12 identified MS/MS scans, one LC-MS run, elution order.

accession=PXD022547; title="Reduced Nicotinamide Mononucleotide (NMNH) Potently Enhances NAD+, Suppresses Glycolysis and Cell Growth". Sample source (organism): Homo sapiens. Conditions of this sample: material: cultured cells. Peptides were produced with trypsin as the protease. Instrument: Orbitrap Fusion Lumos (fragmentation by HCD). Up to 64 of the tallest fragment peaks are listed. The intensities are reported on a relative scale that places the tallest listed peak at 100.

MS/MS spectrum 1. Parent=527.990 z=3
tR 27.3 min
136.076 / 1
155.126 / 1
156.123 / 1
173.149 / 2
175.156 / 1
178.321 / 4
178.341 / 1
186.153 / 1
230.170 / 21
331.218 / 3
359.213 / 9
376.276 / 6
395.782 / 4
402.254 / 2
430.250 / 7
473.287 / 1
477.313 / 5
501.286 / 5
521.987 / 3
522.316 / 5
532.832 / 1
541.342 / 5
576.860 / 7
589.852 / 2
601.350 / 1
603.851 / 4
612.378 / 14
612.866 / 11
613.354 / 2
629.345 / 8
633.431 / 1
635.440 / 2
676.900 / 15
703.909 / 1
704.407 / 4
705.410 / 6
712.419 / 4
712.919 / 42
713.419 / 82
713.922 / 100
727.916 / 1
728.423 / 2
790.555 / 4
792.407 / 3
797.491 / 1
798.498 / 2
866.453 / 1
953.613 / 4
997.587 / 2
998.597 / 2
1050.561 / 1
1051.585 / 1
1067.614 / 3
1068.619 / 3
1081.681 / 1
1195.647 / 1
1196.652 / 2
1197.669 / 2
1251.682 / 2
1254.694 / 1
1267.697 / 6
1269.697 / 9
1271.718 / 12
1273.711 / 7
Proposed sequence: (tmt)-EAAQYGK(tmt)K(tmt) (prob. 0.99)
Identified fragments:
| m/z | ion |
|---|---|
| 376.276 | y1 |
| 790.555 | y3 |
| 395.782 | y3++ |
| 953.613 | y4 |
| 477.313 | y4++ |
| 1081.681 | y5 |
| 541.342 | y5++ |
| 576.860 | y6++ |
| 612.378 | y7++ |
| 359.213 | b1 |
| 430.250 | b2 |
| 501.286 | b3 |
| 629.345 | b4 |
| 792.407 | b5 |
| 603.851 | b7++ |
| 532.832 | y5-NH3++ |
| 331.218 | a1 |
| 402.254 | a2 |
| 473.287 | a3 |
| 601.350 | a4 |
| 521.987 | p-H2O+++ |
| 522.316 | p-NH3+++ |
| 136.076 | Y immonium |
| 230.170 | cleaved tag |

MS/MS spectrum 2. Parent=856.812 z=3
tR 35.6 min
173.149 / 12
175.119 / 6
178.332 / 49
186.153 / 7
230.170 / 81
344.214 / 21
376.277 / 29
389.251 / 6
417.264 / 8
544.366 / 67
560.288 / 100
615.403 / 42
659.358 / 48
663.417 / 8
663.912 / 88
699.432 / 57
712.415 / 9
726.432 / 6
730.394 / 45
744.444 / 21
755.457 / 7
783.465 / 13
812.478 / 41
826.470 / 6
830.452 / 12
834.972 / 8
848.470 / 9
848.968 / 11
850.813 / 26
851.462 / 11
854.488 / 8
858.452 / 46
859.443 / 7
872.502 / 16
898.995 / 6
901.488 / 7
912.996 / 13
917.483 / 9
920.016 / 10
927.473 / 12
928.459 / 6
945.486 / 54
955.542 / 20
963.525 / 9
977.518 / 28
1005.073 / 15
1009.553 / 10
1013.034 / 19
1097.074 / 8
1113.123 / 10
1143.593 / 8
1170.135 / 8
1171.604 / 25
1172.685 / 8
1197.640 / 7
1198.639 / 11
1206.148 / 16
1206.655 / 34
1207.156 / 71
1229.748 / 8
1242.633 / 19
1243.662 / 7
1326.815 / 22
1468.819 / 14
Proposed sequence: (tmt)-NTDVAQSPEAPK(tmt)QEAPAK(tmt) (prob. 0.99)
Identified fragments:
| m/z | ion |
|---|---|
| 376.277 | y1 |
| 544.366 | y3 |
| 615.403 | y4 |
| 744.444 | y5 |
| 872.502 | y6 |
| 1326.815 | y8 |
| 663.912 | y8++ |
| 699.432 | y9++ |
| 812.478 | y11++ |
| 920.016 | y13++ |
| 955.542 | y14++ |
| 1005.073 | y15++ |
| 1113.123 | y17++ |
| 344.214 | b1 |
| 560.288 | b3 |
| 659.358 | b4 |
| 730.394 | b5 |
| 858.452 | b6 |
| 945.486 | b7 |
| 848.968 | b12++ |
| 912.996 | b13++ |
| 977.518 | b14++ |
| 1013.034 | b15++ |
| 1097.074 | b17++ |
| 726.432 | y5-H2O |
| 854.488 | y6-H2O |
| 927.473 | b7-H2O |
| 928.459 | b7-NH3 |
| 417.264 | a2 |
| 830.452 | a6 |
| 917.483 | a7 |
| 850.813 | p-H2O+++ |
| 712.415 | int PK(tmt)QE |
| 230.170 | cleaved tag |

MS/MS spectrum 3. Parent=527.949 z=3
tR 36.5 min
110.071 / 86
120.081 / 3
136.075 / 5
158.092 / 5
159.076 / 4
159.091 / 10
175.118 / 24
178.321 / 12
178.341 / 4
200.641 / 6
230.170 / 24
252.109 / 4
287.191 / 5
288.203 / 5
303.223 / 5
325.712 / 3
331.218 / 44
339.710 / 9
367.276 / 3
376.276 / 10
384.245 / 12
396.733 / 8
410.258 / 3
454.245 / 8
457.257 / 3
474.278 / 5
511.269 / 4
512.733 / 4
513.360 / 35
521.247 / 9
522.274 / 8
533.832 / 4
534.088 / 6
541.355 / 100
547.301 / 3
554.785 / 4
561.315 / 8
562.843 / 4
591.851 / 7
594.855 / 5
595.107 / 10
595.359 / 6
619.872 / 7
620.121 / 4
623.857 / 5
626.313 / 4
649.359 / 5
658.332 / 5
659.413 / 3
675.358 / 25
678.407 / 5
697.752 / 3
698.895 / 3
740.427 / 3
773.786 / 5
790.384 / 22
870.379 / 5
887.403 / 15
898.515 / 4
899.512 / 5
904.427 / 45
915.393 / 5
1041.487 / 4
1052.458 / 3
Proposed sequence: (tmt)-TPLHNDNSWIR (prob. 0.99)
Identified fragments:
| m/z | ion |
|---|---|
| 175.118 | y1 |
| 288.203 | y2 |
| 474.278 | y3 |
| 561.315 | y4 |
| 675.358 | y5 |
| 790.384 | y6 |
| 904.427 | y7 |
| 1041.487 | y8 |
| 521.247 | y8++ |
| 626.313 | y10++ |
| 331.218 | b1 |
| 541.355 | b3 |
| 678.407 | b4 |
| 339.710 | b4++ |
| 396.733 | b5++ |
| 454.245 | b6++ |
| 511.269 | b7++ |
| 554.785 | b8++ |
| 158.092 | y1-NH3 |
| 457.257 | y3-NH3 |
| 658.332 | y5-NH3 |
| 887.403 | y7-NH3 |
| 512.733 | y8-NH3++ |
| 410.258 | b2-H2O |
| 303.223 | a1 |
| 513.360 | a3 |
| 522.274 | p-NH3+++ |
| 252.109 | int HN |
| 110.071 | H immonium |
| 159.091 | W immonium |
| 230.170 | cleaved tag |

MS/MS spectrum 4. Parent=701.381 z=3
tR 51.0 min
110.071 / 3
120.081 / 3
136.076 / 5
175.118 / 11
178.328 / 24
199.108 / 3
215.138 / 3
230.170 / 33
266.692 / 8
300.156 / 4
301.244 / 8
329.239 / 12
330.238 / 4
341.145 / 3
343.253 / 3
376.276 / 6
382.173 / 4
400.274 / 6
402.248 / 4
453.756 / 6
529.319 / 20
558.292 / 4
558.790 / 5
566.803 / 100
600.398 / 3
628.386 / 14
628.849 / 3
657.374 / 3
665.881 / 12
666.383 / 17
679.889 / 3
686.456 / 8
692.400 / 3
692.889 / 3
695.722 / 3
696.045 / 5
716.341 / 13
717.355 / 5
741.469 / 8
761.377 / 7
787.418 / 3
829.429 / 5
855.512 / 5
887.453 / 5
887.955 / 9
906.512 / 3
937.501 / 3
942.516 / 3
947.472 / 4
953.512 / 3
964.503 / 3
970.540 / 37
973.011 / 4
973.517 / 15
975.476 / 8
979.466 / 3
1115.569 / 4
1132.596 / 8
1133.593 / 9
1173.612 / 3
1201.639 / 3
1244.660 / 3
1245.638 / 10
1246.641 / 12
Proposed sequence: (tmt)-VAEVLNDPENMEK(tmt)R (prob. 0.99)
Identified fragments:
| m/z | ion |
|---|---|
| 175.118 | y1 |
| 266.692 | y2++ |
| 906.512 | y5 |
| 453.756 | y5++ |
| 1132.596 | y7 |
| 566.803 | y7++ |
| 787.418 | y11++ |
| 887.453 | y13++ |
| 329.239 | b1 |
| 400.274 | b2 |
| 529.319 | b3 |
| 628.386 | b4 |
| 741.469 | b5 |
| 855.512 | b6 |
| 970.540 | b7 |
| 964.503 | b13++ |
| 1115.569 | y7-NH3 |
| 558.292 | y7-NH3++ |
| 953.512 | b7-NH3 |
| 301.244 | a1 |
| 300.156 | int AEV |
| 341.145 | int PEN |
| 230.170 | cleaved tag |
| 558.790 | y7-NH3++ M+1 |
| 887.955 | y13++ M+1 |
| 1133.593 | y7 M+1 |

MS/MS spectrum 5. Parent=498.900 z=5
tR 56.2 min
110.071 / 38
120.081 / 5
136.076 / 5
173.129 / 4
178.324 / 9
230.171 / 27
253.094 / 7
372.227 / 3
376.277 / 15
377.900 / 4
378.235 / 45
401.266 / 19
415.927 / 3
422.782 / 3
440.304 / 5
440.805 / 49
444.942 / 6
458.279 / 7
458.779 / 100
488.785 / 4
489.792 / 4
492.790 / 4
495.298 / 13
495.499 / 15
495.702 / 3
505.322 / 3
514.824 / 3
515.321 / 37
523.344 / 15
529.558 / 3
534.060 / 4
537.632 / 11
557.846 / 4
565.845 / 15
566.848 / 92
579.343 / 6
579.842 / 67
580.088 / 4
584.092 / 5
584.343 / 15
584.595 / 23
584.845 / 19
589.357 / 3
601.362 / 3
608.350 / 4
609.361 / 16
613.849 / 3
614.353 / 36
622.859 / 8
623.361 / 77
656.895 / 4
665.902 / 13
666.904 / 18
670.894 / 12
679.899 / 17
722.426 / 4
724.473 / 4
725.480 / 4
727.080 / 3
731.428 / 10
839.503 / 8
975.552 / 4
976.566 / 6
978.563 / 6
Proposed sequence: (tmt)-VK(tmt)DDIESLHDK(tmt)FK(tmt) (prob. 0.99)
Identified fragments:
| m/z | ion |
|---|---|
| 376.277 | y1 |
| 523.344 | y2 |
| 440.805 | y3++ |
| 566.848 | y5++ |
| 378.235 | y5+++ |
| 415.927 | y6+++ |
| 666.904 | y7++ |
| 444.942 | y7+++ |
| 731.428 | y8++ |
| 401.266 | b3++ |
| 458.779 | b4++ |
| 515.321 | b5++ |
| 579.842 | b6++ |
| 623.361 | b7++ |
| 679.899 | b8++ |
| 537.632 | b10+++ |
| 557.846 | y5-H2O++ |
| 722.426 | y8-H2O++ |
| 614.353 | b7-H2O++ |
| 670.894 | b8-H2O++ |
| 495.298 | p-H2O^5 |
| 495.499 | p-NH3^5 |
| 253.094 | int HD |
| 110.071 | H immonium |
| 120.081 | F immonium |
| 230.171 | cleaved tag |
| 495.702 | p-NH3^5 M+1 |

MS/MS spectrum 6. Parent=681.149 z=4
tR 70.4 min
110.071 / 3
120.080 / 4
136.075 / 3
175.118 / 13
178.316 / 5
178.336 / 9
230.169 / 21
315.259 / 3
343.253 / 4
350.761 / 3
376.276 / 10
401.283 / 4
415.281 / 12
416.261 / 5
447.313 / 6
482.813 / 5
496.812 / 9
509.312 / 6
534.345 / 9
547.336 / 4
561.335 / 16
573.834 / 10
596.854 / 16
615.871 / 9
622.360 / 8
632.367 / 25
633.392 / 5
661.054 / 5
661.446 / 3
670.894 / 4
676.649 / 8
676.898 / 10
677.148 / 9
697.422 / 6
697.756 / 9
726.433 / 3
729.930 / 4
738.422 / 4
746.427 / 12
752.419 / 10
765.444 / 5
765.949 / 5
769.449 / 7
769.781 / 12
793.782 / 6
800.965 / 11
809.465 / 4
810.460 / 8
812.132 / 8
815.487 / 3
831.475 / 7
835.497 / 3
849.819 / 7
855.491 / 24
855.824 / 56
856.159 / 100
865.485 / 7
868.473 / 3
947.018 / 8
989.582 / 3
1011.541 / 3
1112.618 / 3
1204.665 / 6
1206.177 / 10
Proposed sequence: (tmt)-LK(tmt)EYEAAVEQLK(tmt)SEQIR (prob. 0.99)
Identified fragments:
| m/z | ion |
|---|---|
| 175.118 | y1 |
| 416.261 | y3 |
| 989.582 | y6 |
| 615.871 | y8++ |
| 729.930 | y10++ |
| 765.444 | y11++ |
| 800.965 | y12++ |
| 865.485 | y13++ |
| 947.018 | y14++ |
| 1011.541 | y15++ |
| 793.782 | y16+++ |
| 343.253 | b1 |
| 350.761 | b2++ |
| 415.281 | b3++ |
| 496.812 | b4++ |
| 561.335 | b5++ |
| 596.854 | b6++ |
| 632.367 | b7++ |
| 746.427 | b9++ |
| 810.460 | b10++ |
| 697.422 | b12+++ |
| 726.433 | b13+++ |
| 769.449 | b14+++ |
| 812.132 | b15+++ |
| 849.819 | b16+++ |
| 315.259 | a1 |
| 676.649 | p-H2O++++ |
| 676.898 | p-NH3++++ |
| 136.075 | Y immonium |
| 230.169 | cleaved tag |
| 677.148 | p-NH3++++ M+1 |
| 697.756 | b12+++ M+1 |
| 765.949 | y11++ M+1 |
| 769.781 | b14+++ M+1 |

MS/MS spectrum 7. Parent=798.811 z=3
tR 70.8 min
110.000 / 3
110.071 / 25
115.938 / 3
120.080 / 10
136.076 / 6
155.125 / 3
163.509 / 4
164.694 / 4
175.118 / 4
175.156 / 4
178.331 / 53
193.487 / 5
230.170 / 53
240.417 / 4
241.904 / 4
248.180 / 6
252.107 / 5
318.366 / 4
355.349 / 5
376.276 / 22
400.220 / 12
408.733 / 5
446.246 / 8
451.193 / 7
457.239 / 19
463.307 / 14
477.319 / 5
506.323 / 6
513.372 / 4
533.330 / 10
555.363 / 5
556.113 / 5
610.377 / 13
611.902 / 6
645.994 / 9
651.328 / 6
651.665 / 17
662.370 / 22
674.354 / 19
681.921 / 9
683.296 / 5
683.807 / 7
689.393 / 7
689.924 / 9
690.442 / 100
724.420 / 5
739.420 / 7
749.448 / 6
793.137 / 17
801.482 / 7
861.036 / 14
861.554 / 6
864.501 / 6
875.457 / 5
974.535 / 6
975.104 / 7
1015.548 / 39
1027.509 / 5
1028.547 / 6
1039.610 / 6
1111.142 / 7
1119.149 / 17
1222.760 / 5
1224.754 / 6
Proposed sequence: (tmt)-SEIDLLDIRTEFK(tmt)K(tmt) (prob. 0.90)
Identified fragments:
| m/z | ion |
|---|---|
| 376.276 | y1 |
| 690.442 | y7++ |
| 861.036 | y10++ |
| 975.104 | y12++ |
| 1039.610 | y13++ |
| 446.246 | b2 |
| 674.354 | b4 |
| 1015.548 | b7 |
| 681.921 | y7-NH3++ |
| 793.137 | p-NH3+++ |
| 120.080 | F immonium |
| 230.170 | cleaved tag |

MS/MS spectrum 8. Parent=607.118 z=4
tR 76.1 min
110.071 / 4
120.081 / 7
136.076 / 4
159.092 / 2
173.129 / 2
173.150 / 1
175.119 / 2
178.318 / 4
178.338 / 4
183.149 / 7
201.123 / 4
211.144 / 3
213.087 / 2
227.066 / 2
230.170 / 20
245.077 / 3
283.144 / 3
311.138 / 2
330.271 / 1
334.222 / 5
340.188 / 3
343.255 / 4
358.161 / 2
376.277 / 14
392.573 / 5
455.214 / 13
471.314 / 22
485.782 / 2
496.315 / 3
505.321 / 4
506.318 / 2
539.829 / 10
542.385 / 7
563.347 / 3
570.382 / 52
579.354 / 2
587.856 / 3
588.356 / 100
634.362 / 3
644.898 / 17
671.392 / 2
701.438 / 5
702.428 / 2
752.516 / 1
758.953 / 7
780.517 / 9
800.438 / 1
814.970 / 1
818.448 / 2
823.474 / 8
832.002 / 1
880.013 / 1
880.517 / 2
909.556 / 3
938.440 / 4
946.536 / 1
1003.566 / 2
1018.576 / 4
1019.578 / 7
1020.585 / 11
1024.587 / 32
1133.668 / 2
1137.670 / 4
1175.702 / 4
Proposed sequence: (tmt)-IQVPIEDILPSK(tmt)EEK(tmt) (prob. 0.99)
Identified fragments:
| m/z | ion |
|---|---|
| 376.277 | y1 |
| 505.321 | y2 |
| 634.362 | y3 |
| 496.315 | y4++ |
| 539.829 | y5++ |
| 1175.702 | y6 |
| 588.356 | y6++ |
| 392.573 | y6+++ |
| 644.898 | y7++ |
| 701.438 | y8++ |
| 758.953 | y9++ |
| 823.474 | y10++ |
| 880.013 | y11++ |
| 343.255 | b1 |
| 471.314 | b2 |
| 570.382 | b3 |
| 780.517 | b5 |
| 909.556 | b6 |
| 1024.587 | b7 |
| 1137.670 | b8 |
| 579.354 | y6-H2O++ |
| 814.970 | y10-NH3++ |
| 542.385 | a3 |
| 183.149 | int PI-CO |
| 211.144 | int PI |
| 227.066 | int ED-H2O |
| 245.077 | int ED |
| 340.188 | int PIE |
| 358.161 | int IED |
| 455.214 | int PIED |
| 671.392 | int PSK(tmt)E |
| 800.438 | int PSK(tmt)EE |
| 230.170 | cleaved tag |
| 880.517 | y11++ M+1 |

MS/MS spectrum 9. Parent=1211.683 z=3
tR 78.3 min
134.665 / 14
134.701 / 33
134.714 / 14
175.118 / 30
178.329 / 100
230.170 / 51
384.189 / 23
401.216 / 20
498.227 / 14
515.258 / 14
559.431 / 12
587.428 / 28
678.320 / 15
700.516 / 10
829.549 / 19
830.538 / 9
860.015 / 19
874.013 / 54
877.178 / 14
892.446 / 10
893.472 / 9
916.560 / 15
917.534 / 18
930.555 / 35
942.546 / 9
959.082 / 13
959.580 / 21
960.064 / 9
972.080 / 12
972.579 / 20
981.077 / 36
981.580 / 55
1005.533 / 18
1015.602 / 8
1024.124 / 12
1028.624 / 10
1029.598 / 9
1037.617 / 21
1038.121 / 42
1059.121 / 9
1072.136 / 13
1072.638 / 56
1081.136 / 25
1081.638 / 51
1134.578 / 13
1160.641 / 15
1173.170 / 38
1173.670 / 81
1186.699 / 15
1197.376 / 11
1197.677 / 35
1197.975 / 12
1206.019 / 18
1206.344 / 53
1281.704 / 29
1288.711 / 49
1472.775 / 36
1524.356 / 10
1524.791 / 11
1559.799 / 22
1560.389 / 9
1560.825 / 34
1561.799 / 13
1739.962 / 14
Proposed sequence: (tmt)-K(tmt)IEQDTDTK(tmt)ITISPLQELTLYNPER (prob. 0.99)
Identified fragments:
| m/z | ion |
|---|---|
| 175.118 | y1 |
| 401.216 | y3 |
| 515.258 | y4 |
| 678.320 | y5 |
| 892.446 | y7 |
| 1005.533 | y8 |
| 1134.578 | y9 |
| 1472.775 | y12 |
| 1559.799 | y13 |
| 1173.170 | y18++ |
| 587.428 | b1 |
| 700.516 | b2 |
| 829.549 | b3 |
| 1072.638 | b5 |
| 1173.670 | b6 |
| 1288.711 | b7 |
| 874.013 | b9++ |
| 930.555 | b10++ |
| 981.077 | b11++ |
| 1037.617 | b12++ |
| 1081.136 | b13++ |
| 384.189 | y3-NH3 |
| 498.227 | y4-NH3 |
| 972.080 | b11-H2O++ |
| 1028.624 | b12-H2O++ |
| 1072.136 | b13-H2O++ |
| 559.431 | a1 |
| 1206.019 | p-NH3+++ |
| 230.170 | cleaved tag |
| 972.579 | b11-H2O++ M+1 |
| 981.580 | b11++ M+1 |
| 1038.121 | b12++ M+1 |
| 1081.638 | b13++ M+1 |
| 1206.344 | p-NH3+++ M+1 |

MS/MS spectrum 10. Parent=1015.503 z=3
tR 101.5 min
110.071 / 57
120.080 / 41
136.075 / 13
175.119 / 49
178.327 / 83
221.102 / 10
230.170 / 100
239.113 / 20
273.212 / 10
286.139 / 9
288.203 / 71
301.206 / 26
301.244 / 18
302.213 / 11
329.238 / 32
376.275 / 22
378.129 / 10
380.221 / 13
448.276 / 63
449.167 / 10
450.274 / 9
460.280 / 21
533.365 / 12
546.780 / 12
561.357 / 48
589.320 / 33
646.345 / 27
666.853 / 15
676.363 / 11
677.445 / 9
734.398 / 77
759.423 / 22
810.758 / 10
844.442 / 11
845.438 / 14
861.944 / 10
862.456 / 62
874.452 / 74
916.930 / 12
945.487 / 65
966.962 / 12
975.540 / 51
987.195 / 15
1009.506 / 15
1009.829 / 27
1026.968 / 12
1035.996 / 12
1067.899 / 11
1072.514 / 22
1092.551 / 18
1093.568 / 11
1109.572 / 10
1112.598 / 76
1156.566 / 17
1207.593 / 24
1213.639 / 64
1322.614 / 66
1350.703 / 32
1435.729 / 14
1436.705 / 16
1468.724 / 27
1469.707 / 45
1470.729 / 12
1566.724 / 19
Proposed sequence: (tmt)-VMEGLDAFDDLMQHTHIQPWYLR (prob. 0.99)
Identified fragments:
| m/z | ion |
|---|---|
| 175.119 | y1 |
| 288.203 | y2 |
| 734.398 | y5 |
| 862.456 | y6 |
| 975.540 | y7 |
| 1112.598 | y8 |
| 1213.639 | y9 |
| 1350.703 | y10 |
| 861.944 | y13++ |
| 329.238 | b1 |
| 460.280 | b2 |
| 589.320 | b3 |
| 646.345 | b4 |
| 759.423 | b5 |
| 874.452 | b6 |
| 945.487 | b7 |
| 1092.551 | b8 |
| 1207.593 | b9 |
| 1322.614 | b10 |
| 1566.724 | b12 |
| 966.962 | b15++ |
| 845.438 | y6-NH3 |
| 666.853 | y10-H2O++ |
| 1026.968 | b16-NH3++ |
| 301.244 | a1 |
| 1009.506 | p-H2O+++ |
| 1009.829 | p-NH3+++ |
| 221.102 | int HT-H2O |
| 239.113 | int HT |
| 286.139 | int GLD |
| 378.129 | int FDD |
| 449.167 | int DAFD |
| 110.071 | H immonium |
| 120.080 | F immonium |
| 136.075 | Y immonium |
| 230.170 | cleaved tag |

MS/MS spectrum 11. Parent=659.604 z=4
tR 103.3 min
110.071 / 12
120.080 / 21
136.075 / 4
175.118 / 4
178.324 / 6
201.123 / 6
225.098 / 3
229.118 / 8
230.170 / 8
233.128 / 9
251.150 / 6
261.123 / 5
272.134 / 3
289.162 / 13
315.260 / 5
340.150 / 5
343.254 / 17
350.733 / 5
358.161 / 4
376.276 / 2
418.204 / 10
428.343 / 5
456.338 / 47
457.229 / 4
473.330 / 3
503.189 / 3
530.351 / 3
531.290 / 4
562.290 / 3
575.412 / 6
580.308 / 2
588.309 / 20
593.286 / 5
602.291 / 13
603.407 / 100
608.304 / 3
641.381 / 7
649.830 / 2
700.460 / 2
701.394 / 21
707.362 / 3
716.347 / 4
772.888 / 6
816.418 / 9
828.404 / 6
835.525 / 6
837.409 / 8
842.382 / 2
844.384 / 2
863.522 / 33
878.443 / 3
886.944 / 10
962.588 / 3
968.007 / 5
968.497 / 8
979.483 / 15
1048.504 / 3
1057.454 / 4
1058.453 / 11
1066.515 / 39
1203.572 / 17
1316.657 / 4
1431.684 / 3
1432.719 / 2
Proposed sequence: (tmt)-LIFPYVELDLHSYDLGIENR (prob. 0.99)
Identified fragments:
| m/z | ion |
|---|---|
| 175.118 | y1 |
| 289.162 | y2 |
| 418.204 | y3 |
| 531.290 | y4 |
| 588.309 | y5 |
| 701.394 | y6 |
| 816.418 | y7 |
| 979.483 | y8 |
| 1066.515 | y9 |
| 1203.572 | y10 |
| 602.291 | y10++ |
| 1316.657 | y11 |
| 1431.684 | y12 |
| 716.347 | y12++ |
| 772.888 | y13++ |
| 837.409 | y14++ |
| 886.944 | y15++ |
| 343.254 | b1 |
| 456.338 | b2 |
| 603.407 | b3 |
| 700.460 | b4 |
| 863.522 | b5 |
| 962.588 | b6 |
| 968.007 | b14++ |
| 272.134 | y2-NH3 |
| 1048.504 | y9-H2O |
| 593.286 | y10-H2O++ |
| 649.830 | y11-H2O++ |
| 828.404 | y14-H2O++ |
| 315.260 | a1 |
| 428.343 | a2 |
| 575.412 | a3 |
| 835.525 | a5 |
| 201.123 | int VE-CO |
| 225.098 | int HS |
| 229.118 | int VE |
| 233.128 | int PY-CO |
| 251.150 | int LH |
| 261.123 | int PY |
| 340.150 | int ELD-H2O |
| 358.161 | int ELD |
| 457.229 | int VELD |
| 503.189 | int HSYD |
| 110.071 | H immonium |
| 120.080 | F immonium |
| 136.075 | Y immonium |
| 230.170 | cleaved tag |

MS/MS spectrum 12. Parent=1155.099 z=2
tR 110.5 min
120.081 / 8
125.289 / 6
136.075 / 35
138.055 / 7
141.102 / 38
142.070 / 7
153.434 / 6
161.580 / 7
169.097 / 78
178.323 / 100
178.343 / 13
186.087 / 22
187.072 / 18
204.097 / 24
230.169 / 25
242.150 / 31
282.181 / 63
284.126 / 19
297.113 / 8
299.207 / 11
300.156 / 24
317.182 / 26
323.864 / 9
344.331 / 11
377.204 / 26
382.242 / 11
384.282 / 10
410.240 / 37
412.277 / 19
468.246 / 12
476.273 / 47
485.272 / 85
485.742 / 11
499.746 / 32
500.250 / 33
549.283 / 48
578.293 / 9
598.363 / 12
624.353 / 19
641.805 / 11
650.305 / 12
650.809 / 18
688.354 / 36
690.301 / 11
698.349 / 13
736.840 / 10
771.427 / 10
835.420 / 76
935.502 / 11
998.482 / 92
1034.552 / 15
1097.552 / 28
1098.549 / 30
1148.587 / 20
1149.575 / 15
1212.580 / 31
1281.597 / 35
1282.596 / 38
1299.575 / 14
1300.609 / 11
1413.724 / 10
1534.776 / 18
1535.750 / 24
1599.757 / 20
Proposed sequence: (tmt)-M(ox)VPDFYVDSIADLLPALQG (prob. 0.99)
Identified fragments:
| m/z | ion |
|---|---|
| 204.097 | y2 |
| 317.182 | y3 |
| 485.272 | y5 |
| 377.204 | b1 |
| 476.273 | b2 |
| 688.354 | b4 |
| 835.420 | b5 |
| 998.482 | b6 |
| 1097.552 | b7 |
| 1212.580 | b8 |
| 186.087 | y2-H2O |
| 187.072 | y2-NH3 |
| 300.156 | y3-NH3 |
| 468.246 | y5-NH3 |
| 412.277 | b2-CH4SO |
| 624.353 | b4-CH4SO |
| 771.427 | b5-CH4SO |
| 1148.587 | b8-CH4SO |
| 1281.597 | b9-H2O |
| 282.181 | int LPA |
| 410.240 | int PALQ |
| 120.081 | F immonium |
| 136.075 | Y immonium |
| 230.169 | cleaved tag |
| 1098.549 | b7 M+1 |
| 1282.596 | b9-H2O M+1 |